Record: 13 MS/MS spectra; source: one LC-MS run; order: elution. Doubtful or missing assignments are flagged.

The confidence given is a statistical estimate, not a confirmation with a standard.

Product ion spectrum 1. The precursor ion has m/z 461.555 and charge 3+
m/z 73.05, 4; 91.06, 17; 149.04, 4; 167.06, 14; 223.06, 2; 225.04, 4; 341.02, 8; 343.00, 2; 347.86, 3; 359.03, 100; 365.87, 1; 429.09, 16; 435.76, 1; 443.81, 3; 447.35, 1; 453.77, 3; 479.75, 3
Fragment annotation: none
Peptide: no reliable match

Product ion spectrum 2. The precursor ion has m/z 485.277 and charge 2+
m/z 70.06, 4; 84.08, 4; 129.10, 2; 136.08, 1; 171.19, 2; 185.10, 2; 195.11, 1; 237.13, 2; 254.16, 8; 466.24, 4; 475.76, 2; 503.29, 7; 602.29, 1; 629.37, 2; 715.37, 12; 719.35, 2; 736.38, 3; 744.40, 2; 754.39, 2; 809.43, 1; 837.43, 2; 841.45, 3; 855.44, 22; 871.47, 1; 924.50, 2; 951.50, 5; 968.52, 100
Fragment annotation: y6 = 629.37 | y7 = 744.40 | y8 = 841.45 | immonium P = 70.06 | immonium K-NH3 = 84.08
Peptide: KPDGVQRGL - 80%

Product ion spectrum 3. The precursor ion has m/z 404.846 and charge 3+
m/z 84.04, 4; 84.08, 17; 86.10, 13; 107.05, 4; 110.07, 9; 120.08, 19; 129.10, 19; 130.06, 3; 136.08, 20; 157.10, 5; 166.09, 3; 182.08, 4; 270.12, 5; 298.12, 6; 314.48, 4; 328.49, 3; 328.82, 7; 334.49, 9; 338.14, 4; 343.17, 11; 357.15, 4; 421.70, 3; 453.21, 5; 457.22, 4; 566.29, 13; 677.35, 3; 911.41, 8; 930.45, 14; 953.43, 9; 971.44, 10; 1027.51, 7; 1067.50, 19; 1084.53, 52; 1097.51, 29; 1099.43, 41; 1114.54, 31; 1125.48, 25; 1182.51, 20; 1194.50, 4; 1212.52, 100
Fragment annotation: none
Peptide: no reliable match

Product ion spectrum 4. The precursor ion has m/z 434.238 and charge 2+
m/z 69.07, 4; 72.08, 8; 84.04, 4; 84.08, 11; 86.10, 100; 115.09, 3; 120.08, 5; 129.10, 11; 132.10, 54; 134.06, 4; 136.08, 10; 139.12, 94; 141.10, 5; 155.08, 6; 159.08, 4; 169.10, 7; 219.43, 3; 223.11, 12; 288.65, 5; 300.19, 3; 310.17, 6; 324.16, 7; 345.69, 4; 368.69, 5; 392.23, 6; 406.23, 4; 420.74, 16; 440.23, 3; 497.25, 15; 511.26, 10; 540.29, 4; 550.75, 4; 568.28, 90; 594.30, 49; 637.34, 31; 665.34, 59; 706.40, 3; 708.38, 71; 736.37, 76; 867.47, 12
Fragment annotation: y1 = 132.10 | y3 = 300.19 | b2 = 169.10 | b5 = 511.26 | b6 = 568.28 | b7 = 665.34 | b8 = 736.37 | b8++ = 368.69 | b7-H2O++ = 324.16 | a2 = 141.10 | a6 = 540.29 | a7 = 637.34 | a8 = 708.38 | precursor = 867.47 | internal-GP = 155.08 | internal-PRGE = 440.23 | internal-PRGEG = 497.25 | internal-PRGEGP = 594.30 | immonium E-H2O = 84.04 | immonium L/I = 86.10
Peptide: APRGEGPAI - 80%

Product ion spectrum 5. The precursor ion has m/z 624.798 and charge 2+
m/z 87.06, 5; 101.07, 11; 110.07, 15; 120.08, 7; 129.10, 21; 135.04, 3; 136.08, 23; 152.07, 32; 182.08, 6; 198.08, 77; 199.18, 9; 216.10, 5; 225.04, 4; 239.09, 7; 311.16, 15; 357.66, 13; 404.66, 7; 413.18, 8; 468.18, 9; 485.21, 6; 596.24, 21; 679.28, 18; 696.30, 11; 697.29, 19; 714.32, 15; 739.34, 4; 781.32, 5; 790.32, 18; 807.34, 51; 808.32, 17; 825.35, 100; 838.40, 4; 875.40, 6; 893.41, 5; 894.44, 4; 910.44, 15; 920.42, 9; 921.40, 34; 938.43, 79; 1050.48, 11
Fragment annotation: none
Peptide: unknown

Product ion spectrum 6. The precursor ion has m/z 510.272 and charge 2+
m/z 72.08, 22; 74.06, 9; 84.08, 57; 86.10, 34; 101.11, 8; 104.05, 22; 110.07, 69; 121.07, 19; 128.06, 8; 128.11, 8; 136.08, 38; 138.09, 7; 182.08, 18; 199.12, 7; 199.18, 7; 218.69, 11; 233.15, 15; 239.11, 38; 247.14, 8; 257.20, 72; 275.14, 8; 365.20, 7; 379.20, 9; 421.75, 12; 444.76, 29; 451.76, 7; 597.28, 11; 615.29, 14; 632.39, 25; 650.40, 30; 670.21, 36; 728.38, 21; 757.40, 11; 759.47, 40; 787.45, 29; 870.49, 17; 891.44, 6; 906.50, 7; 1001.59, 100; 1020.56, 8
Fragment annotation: none
Peptide: no peptide assigned

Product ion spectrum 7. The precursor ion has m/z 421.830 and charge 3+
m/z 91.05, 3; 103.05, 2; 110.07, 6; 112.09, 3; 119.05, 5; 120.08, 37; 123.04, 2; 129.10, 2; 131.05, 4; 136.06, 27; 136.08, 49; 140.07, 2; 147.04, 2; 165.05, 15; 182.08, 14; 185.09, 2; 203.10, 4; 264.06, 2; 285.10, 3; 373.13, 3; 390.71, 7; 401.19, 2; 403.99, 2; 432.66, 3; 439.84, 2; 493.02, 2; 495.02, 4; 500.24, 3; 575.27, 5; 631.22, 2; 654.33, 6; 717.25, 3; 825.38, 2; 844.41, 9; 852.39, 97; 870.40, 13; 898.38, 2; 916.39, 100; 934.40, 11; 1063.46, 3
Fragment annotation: none
Peptide: not identified

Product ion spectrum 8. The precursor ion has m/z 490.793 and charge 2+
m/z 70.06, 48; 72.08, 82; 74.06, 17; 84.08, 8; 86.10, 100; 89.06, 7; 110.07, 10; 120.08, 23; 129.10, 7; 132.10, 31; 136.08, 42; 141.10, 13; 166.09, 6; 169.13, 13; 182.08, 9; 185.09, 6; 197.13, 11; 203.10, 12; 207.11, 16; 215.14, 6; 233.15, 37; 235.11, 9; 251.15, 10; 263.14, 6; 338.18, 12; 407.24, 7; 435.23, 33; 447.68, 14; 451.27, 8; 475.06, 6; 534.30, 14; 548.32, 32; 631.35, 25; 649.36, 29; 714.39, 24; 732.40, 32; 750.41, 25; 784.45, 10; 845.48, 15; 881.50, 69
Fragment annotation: y1 = 132.10 | y2 = 233.15 | y7 = 784.45 | y8 = 881.50 | b2 = 197.13 | b5 = 534.30 | y2-H2O = 215.14 | a2 = 169.13 | internal-PS = 185.09 | internal-TT = 203.10 | internal-LH = 251.15 | internal-SLH = 338.18 | internal-PSLH = 435.23 | internal-SLHI = 451.27 | internal-PSLHI = 548.32 | internal-PSLHIT = 649.36 | immonium P = 70.06 | immonium V = 72.08 | immonium T = 74.06 | immonium L/I = 86.10 | immonium H = 110.07
Peptide: VPSLHITTL - 85%
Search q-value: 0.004
Order not shown by the fragments: S3-H5, I6-T7

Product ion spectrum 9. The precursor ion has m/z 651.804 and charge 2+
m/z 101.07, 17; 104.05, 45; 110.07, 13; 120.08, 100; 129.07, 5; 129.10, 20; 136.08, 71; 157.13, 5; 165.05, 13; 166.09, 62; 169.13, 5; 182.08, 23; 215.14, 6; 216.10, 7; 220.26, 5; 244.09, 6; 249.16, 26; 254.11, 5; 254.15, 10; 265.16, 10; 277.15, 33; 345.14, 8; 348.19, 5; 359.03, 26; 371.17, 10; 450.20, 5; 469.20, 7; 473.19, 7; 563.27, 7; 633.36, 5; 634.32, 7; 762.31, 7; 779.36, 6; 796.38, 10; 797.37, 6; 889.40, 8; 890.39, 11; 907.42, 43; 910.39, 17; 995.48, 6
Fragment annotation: y1 = 166.09 | y2 = 265.16 | b2 = 277.15 | b3 = 348.19 | b7 = 779.36 | b8 = 907.42 | b8-H2O = 889.40 | b8-NH3 = 890.39 | a2 = 249.16 | internal-SQ = 216.10 | internal-DQ = 244.09 | internal-QTD = 345.14 | internal-YASQ = 450.20 | immonium Q = 101.07 | immonium M = 104.05 | immonium F = 120.08 | immonium Y = 136.08
Peptide: IYASQTDQMVF - 95%
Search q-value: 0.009
Order not shown by the fragments: I1-Y2, S4-D7

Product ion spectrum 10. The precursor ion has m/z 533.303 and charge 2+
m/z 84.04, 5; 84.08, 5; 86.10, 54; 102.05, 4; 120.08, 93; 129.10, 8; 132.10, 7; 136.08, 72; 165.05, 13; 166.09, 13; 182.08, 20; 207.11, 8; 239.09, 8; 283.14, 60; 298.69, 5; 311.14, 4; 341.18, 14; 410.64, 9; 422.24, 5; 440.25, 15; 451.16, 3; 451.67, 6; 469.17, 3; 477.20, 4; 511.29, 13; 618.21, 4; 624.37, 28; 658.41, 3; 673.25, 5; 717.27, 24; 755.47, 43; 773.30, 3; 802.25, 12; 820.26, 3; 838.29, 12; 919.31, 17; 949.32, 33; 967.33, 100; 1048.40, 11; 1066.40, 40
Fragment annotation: none
Peptide: unassigned

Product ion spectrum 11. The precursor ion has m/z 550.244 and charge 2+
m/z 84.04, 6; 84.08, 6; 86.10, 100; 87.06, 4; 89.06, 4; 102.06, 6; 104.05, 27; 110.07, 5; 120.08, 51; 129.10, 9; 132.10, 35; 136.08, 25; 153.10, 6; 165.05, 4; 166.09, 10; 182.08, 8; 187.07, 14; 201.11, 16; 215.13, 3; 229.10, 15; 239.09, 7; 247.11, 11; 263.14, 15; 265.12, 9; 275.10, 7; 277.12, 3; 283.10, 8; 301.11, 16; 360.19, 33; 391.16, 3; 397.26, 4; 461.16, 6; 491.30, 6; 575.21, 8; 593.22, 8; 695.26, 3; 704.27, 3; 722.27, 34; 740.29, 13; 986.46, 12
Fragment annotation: y1 = 132.10 | y2 = 263.14 | y3 = 360.19 | b5 = 593.22 | b6 = 740.29 | b2-H2O = 275.10 | b4-H2O = 461.16 | b5-H2O = 575.21 | b6-H2O = 722.27 | a1 = 102.06 | a2 = 265.12 | internal-GE = 187.07 | internal-PM-CO = 201.11 | internal-PM = 229.10 | internal-GEN-H2O = 283.10 | internal-GEN = 301.11 | internal-ENF = 391.16 | immonium E-H2O = 84.04 | immonium L/I = 86.10 | immonium N = 87.06 | immonium M = 104.05 | immonium F = 120.08 | immonium Y = 136.08
Peptide: EYGENFPML - 90%
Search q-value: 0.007
Order not shown by the fragments: E1-N5

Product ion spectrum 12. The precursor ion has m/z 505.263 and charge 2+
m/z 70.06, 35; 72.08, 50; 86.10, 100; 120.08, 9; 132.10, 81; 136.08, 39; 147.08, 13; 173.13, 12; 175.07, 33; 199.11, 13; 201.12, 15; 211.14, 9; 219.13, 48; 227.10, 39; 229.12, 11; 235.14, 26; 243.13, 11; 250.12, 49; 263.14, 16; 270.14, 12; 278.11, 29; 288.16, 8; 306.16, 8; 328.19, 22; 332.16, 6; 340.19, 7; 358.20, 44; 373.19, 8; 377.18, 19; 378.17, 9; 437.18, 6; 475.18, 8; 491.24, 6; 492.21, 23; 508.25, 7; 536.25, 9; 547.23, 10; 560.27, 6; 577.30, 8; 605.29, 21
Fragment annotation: y1 = 132.10 | y2 = 219.13 | y3 = 306.16 | b2 = 278.11 | b3 = 377.18 | b4 = 492.21 | b5 = 605.29 | y2-H2O = 201.12 | y3-H2O = 288.16 | b4-NH3 = 475.18 | a2 = 250.12 | a5 = 577.30 | internal-SS-CO = 147.08 | internal-SS = 175.07 | internal-DL = 229.12 | internal-YV-CO = 235.14 | internal-YV = 263.14 | internal-VDL = 328.19 | internal-YVD = 378.17 | immonium V = 72.08 | immonium L/I = 86.10 | immonium Y = 136.08
Peptide: NYVDLVSSL - 99%
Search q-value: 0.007
Order not shown by the fragments: N1-Y2

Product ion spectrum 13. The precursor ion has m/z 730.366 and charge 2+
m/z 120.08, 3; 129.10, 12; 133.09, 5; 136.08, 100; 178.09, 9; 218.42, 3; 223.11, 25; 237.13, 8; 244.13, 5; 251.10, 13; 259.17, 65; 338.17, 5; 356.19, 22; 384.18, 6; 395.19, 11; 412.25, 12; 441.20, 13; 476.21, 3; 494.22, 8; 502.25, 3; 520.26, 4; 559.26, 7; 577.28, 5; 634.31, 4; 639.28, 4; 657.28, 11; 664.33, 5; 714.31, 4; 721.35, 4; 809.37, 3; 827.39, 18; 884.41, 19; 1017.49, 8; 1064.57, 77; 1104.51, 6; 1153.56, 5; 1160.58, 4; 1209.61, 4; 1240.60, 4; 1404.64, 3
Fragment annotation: none
Peptide: unknown

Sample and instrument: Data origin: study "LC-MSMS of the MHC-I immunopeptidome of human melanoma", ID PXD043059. Derived from Homo sapiens. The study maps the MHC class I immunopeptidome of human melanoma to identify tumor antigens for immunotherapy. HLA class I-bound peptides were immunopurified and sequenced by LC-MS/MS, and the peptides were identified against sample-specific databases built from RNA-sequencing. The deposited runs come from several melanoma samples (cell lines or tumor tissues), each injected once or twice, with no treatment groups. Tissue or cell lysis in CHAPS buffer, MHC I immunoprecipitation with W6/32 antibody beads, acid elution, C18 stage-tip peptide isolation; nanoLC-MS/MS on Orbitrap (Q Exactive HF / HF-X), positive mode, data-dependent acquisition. Experimental condition: extract: MHC class I immunoprecipitated peptides. No digest: the peptides were measured without adding a protease.